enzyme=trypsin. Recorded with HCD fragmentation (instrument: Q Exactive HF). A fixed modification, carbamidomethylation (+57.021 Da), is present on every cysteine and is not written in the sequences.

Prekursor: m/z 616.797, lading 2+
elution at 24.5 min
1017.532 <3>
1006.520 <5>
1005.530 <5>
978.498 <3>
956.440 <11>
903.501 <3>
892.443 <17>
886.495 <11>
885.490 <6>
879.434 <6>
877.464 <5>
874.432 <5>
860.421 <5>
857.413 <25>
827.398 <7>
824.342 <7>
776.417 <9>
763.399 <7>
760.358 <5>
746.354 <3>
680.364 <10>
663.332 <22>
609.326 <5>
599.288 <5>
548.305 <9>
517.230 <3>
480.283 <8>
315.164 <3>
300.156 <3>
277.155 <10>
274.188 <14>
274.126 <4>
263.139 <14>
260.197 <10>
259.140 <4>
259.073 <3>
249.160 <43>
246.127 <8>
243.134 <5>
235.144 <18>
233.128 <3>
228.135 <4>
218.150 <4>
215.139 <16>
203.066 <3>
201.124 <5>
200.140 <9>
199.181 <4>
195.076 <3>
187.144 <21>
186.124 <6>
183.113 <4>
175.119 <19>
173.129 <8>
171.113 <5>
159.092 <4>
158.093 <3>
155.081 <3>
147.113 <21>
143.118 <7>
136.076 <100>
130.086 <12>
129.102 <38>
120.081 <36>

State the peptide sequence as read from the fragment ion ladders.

In neutral form, the 2+ precursor at m/z 616.797 has a mass of 1231.579 Da.

y series, read from the C-terminus, beginning at water plus a proton (19.018):
y1 147.113: +128.095 = K
y2 260.197: +113.084 = L/I
y4 480.283: +220.086 = maybe G + Y; order not shown
y5 609.326: +129.043 = E
y6 680.364: +71.038 = A
y7 827.398: +147.034 = M(+15.99)
y8 956.440: +129.042 = E
Difference between MH+ and the last y ion: 276.15 = maybe L/I + Y; order not shown

Together the steps give (276.15 Da)EM[Oxidation]AE(220.086 Da)LK, with each open stretch written as its mass. L is written for L/I.

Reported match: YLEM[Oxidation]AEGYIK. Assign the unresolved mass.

276.15 = YL (calculated 276.147)
220.086 = GY (calculated 220.085)
Whole peptide: calculated 1231.579 Da, measured 1231.579.

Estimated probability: 99%
Peak annotations: 136.076 is immonium Y, 249.160 is a2, 129.102 is y1-H2O, 663.332 is y6-NH3, 147.113 is y1, 892.443 is y8-CH4SO, 130.086 is y1-NH3, 956.440 is y8, 260.197 is y2, 680.364 is y6, 277.155 is b2, 480.283 is y4, 763.399 is y7-CH4SO, 827.398 is y7, 609.326 is y5, 1005.530 is y9-CH4SO
Another precursor seems to contribute: GKEYGSSDFTIDSSNLK, 3+, precursor 616.63. Ions: 186.124 is b2, 315.164 is b3, 548.305 is y5, 776.417 is y7, 824.342 is b8, 877.464 is y8